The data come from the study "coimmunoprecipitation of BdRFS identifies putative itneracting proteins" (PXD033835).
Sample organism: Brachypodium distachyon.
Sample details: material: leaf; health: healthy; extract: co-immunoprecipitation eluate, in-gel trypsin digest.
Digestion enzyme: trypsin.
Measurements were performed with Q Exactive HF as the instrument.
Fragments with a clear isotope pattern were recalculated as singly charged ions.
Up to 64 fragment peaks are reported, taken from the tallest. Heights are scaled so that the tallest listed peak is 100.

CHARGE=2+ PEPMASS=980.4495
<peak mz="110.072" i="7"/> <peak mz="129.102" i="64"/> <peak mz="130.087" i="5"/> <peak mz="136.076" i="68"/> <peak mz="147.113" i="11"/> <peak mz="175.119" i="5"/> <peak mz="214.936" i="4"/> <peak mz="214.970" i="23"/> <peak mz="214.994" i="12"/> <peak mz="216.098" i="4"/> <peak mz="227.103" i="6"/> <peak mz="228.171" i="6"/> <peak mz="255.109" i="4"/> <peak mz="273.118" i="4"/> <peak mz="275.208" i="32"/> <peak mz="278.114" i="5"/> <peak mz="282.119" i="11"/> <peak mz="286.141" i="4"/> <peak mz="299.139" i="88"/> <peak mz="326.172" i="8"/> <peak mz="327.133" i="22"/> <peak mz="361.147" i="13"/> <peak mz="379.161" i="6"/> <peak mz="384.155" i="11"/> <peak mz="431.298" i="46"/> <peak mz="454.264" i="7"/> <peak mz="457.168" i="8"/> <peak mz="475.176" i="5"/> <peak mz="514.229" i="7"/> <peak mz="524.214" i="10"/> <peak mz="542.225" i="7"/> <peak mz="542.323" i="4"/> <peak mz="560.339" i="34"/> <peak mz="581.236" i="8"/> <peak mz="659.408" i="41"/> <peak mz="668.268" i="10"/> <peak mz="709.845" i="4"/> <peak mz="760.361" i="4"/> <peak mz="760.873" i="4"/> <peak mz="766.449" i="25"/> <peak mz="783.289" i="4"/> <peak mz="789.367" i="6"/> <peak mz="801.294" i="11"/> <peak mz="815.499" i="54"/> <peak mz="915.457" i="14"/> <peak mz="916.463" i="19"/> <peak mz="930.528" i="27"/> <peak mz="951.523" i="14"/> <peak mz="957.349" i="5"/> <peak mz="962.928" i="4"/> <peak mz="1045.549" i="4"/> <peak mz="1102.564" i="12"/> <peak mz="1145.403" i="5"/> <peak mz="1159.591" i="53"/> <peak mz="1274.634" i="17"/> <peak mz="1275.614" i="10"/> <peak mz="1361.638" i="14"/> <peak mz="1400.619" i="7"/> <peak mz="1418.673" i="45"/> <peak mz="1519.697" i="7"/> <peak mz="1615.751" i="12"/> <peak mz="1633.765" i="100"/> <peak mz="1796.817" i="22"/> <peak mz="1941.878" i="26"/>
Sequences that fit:
* YYGGTGSDGGDDGVVEGVKK [confident, 99%]
Chemical formula: C83H126N22O33
Calculated mass: 1958.8858 Da
Mass error: -0.7 ppm
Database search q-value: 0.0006
Protein's organism: Brachypodium distachyon
Measured neutral mass: 1958.884 Da
Specificity: one end was not made by the enzyme
Ions assigned: y1-H2O+ at 129.102, y1-NH3+ at 130.087, imm Y at 136.076, y1+ at 147.113, internal GGT at 216.098, internal VK at 228.171, internal GGTG at 273.118, y2+ at 275.208, internal YGG at 278.114, internal VEG at 286.141, a2+ at 299.139, b2+ at 327.133, internal YGGT at 379.161, b3+ at 384.155, y4+ at 431.298, a5+ at 514.229, b5-H2O+ at 524.214, b5+ at 542.225, y5-H2O+ at 542.323, y5+ at 560.339, b6-H2O+ at 581.236, y6+ at 659.408, b7-H2O+ at 668.268, y15++ at 709.845, y16++ at 760.361, b8-H2O+ at 783.289, b8+ at 801.294, y8+ at 815.499, y9+ at 930.528, y10+ at 1045.549, y11+ at 1102.564, b12+ at 1145.403, y12+ at 1159.591, y13+ at 1274.634, y14+ at 1361.638, y15+ at 1418.673, y18-H2O+ at 1615.751, y18+ at 1633.765, y19+ at 1796.817